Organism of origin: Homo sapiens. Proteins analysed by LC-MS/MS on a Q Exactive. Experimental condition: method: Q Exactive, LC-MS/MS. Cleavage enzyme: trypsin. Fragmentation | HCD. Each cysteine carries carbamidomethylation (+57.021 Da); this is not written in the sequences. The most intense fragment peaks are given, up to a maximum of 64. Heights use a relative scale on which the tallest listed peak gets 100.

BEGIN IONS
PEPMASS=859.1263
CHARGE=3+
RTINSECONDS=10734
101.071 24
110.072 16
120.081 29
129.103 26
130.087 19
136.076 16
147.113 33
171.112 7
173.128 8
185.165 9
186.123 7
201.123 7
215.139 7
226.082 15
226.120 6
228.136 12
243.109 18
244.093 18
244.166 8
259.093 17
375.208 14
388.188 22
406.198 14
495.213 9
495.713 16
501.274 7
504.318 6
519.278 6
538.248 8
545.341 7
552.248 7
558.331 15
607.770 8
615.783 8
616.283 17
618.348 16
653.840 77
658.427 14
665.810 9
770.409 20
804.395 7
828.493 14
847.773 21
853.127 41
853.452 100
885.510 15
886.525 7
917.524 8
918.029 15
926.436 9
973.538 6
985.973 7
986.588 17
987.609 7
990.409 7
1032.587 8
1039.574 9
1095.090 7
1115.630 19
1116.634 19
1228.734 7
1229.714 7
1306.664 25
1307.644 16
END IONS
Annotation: a1 101.071; H immonium 110.072; y1-H2O 129.103; y1-NH3 130.087; y1 147.113; int SI-CO 173.128; int SI 201.123; b2-NH3 226.082; int QV 228.136; b2 243.109; int QD 244.093; b8-H2O²⁺ 495.213; b8-NH3²⁺ 495.713; y4 545.341; b9-NH3²⁺ 552.248; y9²⁺ 558.331; b10-H2O²⁺ 615.783; b10-NH3²⁺ 616.283; y5 658.427; b11-NH3²⁺ 665.810; parent-H2O³⁺ 853.127; parent-NH3³⁺ 853.452; y15²⁺ 917.524; y15²⁺ M+1 918.029; y8 986.588; b8-NH3 990.409; y9 1115.630; y9 M+1 1116.634; y10 1228.734
Assignment: QNQQDQHQIQVLEQSILRLEK
Reliability: good
Modified residues: none
Calculated monoisotopic mass: 2574.3514 Da
Precursor mass error: +2.2 ppm
Matched intensity: 53%
Species: Homo sapiens
Measured neutral mass: 2574.357 Da
Residues the ladder does not order: Q1-N2, Q3-Q6, H7-V11, Q14-I16, R18-E20